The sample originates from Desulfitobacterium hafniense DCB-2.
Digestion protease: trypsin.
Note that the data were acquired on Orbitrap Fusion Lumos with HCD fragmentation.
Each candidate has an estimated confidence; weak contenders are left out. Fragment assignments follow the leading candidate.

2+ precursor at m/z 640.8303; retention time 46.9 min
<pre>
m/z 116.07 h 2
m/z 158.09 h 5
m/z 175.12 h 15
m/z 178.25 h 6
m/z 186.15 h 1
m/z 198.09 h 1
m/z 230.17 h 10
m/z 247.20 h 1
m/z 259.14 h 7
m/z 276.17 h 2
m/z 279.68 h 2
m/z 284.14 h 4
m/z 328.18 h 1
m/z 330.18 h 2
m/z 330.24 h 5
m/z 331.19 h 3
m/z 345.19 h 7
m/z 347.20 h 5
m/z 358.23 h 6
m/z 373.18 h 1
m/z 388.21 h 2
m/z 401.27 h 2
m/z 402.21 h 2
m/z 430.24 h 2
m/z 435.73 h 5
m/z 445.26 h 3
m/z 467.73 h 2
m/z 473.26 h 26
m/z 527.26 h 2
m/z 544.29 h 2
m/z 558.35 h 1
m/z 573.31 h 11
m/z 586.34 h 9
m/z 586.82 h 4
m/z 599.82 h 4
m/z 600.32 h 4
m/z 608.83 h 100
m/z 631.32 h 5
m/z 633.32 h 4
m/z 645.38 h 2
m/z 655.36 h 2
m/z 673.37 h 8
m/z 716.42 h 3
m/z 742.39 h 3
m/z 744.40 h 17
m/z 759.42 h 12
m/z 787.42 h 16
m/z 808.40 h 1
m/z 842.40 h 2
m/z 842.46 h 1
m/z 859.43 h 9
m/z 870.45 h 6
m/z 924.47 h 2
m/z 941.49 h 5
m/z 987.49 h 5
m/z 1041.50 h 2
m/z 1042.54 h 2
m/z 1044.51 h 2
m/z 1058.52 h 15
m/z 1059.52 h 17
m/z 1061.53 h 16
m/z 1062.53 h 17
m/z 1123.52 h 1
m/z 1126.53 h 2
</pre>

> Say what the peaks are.
608.83 p-CH4SO++, 473.26 b2, 744.40 y7-CH4SO, 787.42 b5, 175.12 y1, 759.42 a5, 230.17 tag ion, 586.34 b3, 859.43 y8-CH4SO, 673.37 b4, 259.14 y2-NH3, 358.23 b1, 870.45 b6-CH4SO, 330.24 a1, 987.49 b7-H2O, 941.49 b7-CH4SO, 631.32 y6-CH4SO, 347.20 y3, 158.09 y1-NH3, 445.26 a2, 645.38 a4, 330.18 y3-NH3, 276.17 y2, 430.24 y4-CH4SO, 655.36 b4-H2O, 1042.54 b8-CH4SO, 544.29 y5-CH4SO, 558.35 a3, 808.40 y7

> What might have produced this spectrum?
(tmt)-QDISNM(ox)ATR
Conf.: 0.99
Not ruled out: none in contention